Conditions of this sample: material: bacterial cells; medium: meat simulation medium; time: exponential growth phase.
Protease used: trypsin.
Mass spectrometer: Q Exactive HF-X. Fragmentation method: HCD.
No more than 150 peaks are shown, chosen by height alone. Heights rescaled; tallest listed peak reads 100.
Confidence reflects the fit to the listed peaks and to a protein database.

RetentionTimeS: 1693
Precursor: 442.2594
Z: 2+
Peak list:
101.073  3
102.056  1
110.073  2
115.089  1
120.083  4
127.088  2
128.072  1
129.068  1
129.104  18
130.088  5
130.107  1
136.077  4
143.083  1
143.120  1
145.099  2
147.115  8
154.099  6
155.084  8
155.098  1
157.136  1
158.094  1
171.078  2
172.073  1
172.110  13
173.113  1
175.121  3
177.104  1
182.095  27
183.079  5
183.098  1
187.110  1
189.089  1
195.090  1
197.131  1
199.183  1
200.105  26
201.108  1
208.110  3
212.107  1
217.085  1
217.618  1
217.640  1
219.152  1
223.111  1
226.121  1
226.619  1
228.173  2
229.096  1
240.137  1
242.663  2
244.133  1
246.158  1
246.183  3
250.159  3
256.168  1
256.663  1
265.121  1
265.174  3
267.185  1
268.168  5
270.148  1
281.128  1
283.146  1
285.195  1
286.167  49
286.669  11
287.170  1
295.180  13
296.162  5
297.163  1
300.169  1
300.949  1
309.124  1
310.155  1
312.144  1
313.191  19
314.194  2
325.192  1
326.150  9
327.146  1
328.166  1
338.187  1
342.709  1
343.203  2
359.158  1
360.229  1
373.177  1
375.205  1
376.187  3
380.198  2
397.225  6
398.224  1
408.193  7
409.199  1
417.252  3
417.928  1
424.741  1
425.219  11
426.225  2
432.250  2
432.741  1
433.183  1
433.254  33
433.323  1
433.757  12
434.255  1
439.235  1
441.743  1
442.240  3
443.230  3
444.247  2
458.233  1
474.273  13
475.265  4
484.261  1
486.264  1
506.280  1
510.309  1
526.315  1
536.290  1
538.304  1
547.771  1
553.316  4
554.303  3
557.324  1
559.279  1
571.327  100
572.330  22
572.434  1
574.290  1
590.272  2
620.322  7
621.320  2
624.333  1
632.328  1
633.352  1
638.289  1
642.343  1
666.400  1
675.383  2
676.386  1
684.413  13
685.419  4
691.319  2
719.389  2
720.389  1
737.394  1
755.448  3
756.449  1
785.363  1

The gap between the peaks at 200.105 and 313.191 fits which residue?
Peak-to-peak difference 113.086; matches leucine or isoleucine (L/I), residue mass 113.084.

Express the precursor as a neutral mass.
With 1.00728 as the proton mass, (m/z − 1.00728) × 2 = 882.504 Da.

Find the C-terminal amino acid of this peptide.
Lysine (K).

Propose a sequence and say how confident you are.
#1 QAIPGGNVK (99%)

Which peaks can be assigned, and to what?
| m/z | ion |
|---|---|
| 571.327 | y6 |
| 286.167 | y6²⁺ |
| 433.254 | parent-H2O²⁺ |
| 182.095 | b2-H2O |
| 200.105 | b2 |
| 572.330 | y6 M+1 |
| 313.191 | b3 |
| 129.104 | y1-H2O |
| 295.180 | b3-H2O |
| 172.110 | a2 |
| 684.413 | y7 |
| 474.273 | y5 |
| 433.757 | parent-H2O²⁺ M+1 |
| 286.669 | y6²⁺ M+1 |
| 425.219 | int. PGGNV |
| 326.150 | int. PGGN |
| 147.115 | y1 |
| 155.084 | int. PG |
| 620.322 | b7-H2O |
| 268.168 | int. IPG |
| 296.162 | b3-NH3 |
| 183.079 | b2-NH3 |
| 130.088 | y1-NH3 |
| 685.419 | y7 M+1 |
| 101.073 | a1 |
| 554.303 | y6-NH3 |
| 417.252 | y4 |
| 755.448 | y8 |
| 246.183 | y2 |
| 719.389 | b8-H2O |
| 343.203 | y3-NH3 |
| 314.194 | b3 M+1 |
| 426.225 | int. PGGNV M+1 |
| 228.173 | y2-H2O |
| 127.088 | int. PG-CO |
| 621.320 | b7-H2O M+1 |
| 183.098 | b2-H2O M+1 |
| 201.108 | b2 M+1 |
| 328.166 | int. GGNV |
| 506.280 | b6-H2O |
| 434.255 | parent-H2O²⁺ M+2 |
| 285.195 | a3 |
| 212.107 | int. PGG |
| 342.709 | y7²⁺ |
| 360.229 | y3 |
| 173.113 | a2 M+1 |
| 297.163 | b3-NH3 M+1 |
| 130.107 | y1-H2O M+1 |
| 756.449 | y8 M+1 |
| 287.170 | y6²⁺ M+2 |
| 720.389 | b8-H2O M+1 |
| 325.192 | int. IPGG |
| 229.096 | int. GGN |
| 172.073 | int. GN |

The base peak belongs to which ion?
m/z 571.327 = y6; the last 6 residues (PGGNVK), charge 1+.

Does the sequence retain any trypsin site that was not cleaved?
No site was missed.

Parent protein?
Large ribosomal subunit protein uL14 (rplN, A0AB35G093, Leuconostoc gelidum), residues 45 to 53.